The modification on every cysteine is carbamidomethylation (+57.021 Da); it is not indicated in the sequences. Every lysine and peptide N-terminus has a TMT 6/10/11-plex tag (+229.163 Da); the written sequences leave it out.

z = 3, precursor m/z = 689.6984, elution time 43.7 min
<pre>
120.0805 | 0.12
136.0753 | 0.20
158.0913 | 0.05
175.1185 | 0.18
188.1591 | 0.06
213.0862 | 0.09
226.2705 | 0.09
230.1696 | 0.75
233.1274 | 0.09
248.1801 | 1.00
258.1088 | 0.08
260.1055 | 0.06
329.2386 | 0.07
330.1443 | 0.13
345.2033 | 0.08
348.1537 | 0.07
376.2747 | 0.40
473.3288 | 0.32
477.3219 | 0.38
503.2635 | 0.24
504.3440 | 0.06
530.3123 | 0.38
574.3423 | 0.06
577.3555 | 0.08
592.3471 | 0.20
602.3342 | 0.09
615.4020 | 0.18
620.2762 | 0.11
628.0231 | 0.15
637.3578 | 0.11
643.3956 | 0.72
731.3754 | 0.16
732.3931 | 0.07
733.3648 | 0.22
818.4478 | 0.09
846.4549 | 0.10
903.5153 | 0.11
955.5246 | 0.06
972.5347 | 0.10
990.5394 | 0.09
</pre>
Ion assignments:
230.1696	cleaved tag
643.3956	b4
376.2747	y1
477.3219	y2
530.3123	b3
136.0753	imm Y
592.3471	y3
615.4020	a4
330.1443	internal-PYS-H2O
903.5153	b6
972.5347	b7-H2O
990.5394	b7
818.4478	y5
345.2033	y4++
348.1537	internal-PYS
329.2386	b1
574.3423	y3-H2O
ID: VSNLPYSMQEPDTK
ID confidence: 99%
Molecular formula: C85[13C]8H149N19[15N]2O29S | Calculated mass: 2066.0760 Da | Precursor error: -1.3 ppm | Matched intensity: 53% | Bonds covered: 10 of 13 | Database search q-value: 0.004 | From protein: Spliceosome associated factor 3, U4/U6 recycling protein (SART3, Q15020) | Position in protein: 708-721 | Observed mass: 2066.073 Da

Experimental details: organism=Homo sapiens. Enzyme used for proteolysis: trypsin. The instrument was Orbitrap Fusion, and the fragmentation method was HCD.